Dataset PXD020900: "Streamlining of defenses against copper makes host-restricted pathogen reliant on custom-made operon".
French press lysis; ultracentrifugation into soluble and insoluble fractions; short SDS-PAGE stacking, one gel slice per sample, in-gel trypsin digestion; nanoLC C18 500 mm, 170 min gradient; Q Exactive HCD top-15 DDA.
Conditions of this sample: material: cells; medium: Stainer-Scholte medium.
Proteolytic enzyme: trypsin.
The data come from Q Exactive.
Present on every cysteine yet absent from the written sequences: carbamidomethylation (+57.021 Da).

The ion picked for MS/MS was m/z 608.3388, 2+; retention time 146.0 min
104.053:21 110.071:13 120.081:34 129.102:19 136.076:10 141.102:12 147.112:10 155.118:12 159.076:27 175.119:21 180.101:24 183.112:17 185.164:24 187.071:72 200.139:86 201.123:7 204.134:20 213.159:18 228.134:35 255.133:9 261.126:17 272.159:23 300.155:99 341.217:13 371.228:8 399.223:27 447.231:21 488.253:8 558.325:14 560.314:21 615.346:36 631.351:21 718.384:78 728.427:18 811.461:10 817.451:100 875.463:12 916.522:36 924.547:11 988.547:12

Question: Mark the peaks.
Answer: 175.119 [y1], 447.231 [y4], 560.314 [y5], 631.351 [y6], 718.384 [y7], 817.451 [y8], 916.522 [y9], 187.071 [b2], 300.155 [b3], 399.223 [b4], 159.076 [a2], 272.159 [a3], 371.228 [a4], 183.112 [internal IS-H2O], 185.164 [internal LV-CO], 201.123 [internal IS], 213.159 [internal LV]

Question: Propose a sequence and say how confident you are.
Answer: DALVVSAISNAR (firm)

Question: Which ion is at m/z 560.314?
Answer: m/z 560.314: y5, the last 5 residues (ISNAR), charge 1+.